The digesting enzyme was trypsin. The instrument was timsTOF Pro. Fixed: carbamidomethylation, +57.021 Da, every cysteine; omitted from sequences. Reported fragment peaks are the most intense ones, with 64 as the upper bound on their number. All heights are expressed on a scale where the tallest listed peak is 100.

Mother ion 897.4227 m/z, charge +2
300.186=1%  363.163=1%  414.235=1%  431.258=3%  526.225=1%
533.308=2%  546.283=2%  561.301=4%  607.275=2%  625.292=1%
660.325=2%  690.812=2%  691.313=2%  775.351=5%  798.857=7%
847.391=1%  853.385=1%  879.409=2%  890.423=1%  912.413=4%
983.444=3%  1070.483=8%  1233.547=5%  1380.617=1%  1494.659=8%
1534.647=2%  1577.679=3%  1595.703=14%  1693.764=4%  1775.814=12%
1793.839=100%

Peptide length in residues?
The peptide has 16 residues.

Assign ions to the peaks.
ion	m/z
b3	300.19
int. TNF	363.16
b4	414.24
y4	431.26
int. TNFY	526.23
a5	533.31
y5	546.28
b5	561.30
y6	660.33
y12 2+	690.81
y12 2+ isotope	691.31
y7	775.35
y8	912.41
y9	983.44
y10	1070.48
y11	1233.55
y12	1380.62
y13	1494.66
b14	1534.65
y14-H2O	1577.68
y14	1595.70
p	1793.84

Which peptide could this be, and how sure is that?
1) VVTNFYSAHDNDGNLK [99%]

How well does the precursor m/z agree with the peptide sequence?
The computed m/z is 897.4263; the error is therefore -4.0 ppm.

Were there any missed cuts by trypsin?
No missed sites.